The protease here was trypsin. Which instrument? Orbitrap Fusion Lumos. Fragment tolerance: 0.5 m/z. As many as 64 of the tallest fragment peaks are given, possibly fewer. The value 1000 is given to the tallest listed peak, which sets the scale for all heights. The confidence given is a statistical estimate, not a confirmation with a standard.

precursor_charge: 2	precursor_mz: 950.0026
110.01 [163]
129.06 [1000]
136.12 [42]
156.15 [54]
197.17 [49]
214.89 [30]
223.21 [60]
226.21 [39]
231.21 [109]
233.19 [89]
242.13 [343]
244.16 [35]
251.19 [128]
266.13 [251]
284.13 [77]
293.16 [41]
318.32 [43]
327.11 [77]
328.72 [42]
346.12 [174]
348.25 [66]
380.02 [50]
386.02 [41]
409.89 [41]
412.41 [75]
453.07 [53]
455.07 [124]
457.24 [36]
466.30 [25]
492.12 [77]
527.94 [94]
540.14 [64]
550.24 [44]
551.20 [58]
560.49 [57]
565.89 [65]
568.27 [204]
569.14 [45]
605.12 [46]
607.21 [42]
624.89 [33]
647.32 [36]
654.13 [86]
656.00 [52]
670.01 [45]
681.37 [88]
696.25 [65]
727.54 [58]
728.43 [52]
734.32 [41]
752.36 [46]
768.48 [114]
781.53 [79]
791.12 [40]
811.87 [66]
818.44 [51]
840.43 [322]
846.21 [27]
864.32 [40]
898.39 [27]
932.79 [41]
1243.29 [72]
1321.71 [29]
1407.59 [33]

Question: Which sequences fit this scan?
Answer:
1. YSLKPNDQILAEDKHK, probability 99%

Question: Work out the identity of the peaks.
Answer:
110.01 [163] [H immonium]
129.06 [1000] [y1-18]
136.12 [42] [?]
156.15 [54] [?]
197.17 [49] [?]
214.89 [30] [?]
223.21 [60] [a2]
226.21 [39] [?]
231.21 [109] [?]
233.19 [89] [b2-18]
242.13 [343] [?]
244.16 [35] [?]
251.19 [128] [b2]
266.13 [251] [y2-18]
284.13 [77] [y2]
293.16 [41] [?]
318.32 [43] [?]
327.11 [77] [?]
328.72 [42] [?]
346.12 [174] [b3-18]
348.25 [66] [?]
380.02 [50] [?]
386.02 [41] [?]
409.89 [41] [?]
412.41 [75] [y3]
453.07 [53] [?]
455.07 [124] [?]
457.24 [36] [?]
466.30 [25] [?]
492.12 [77] [b4]
527.94 [94] [?]
540.14 [64] [?]
550.24 [44] [?]
551.20 [58] [?]
560.49 [57] [?]
565.89 [65] [?]
568.27 [204] [?]
569.14 [45] [?]
605.12 [46] [?]
607.21 [42] [?]
624.89 [33] [?]
647.32 [36] [?]
654.13 [86] [?]
656.00 [52] [?]
670.01 [45] [?]
681.37 [88] [?]
696.25 [65] [?]
727.54 [58] [y6]
728.43 [52] [?]
734.32 [41] [?]
752.36 [46] [?]
768.48 [114] [y13^2]
781.53 [79] [?]
791.12 [40] [?]
811.87 [66] [?]
818.44 [51] [b7]
840.43 [322] [y7]
846.21 [27] [?]
864.32 [40] [?]
898.39 [27] [?]
932.79 [41] [?]
1243.29 [72] [?]
1321.71 [29] [?]
1407.59 [33] [y12]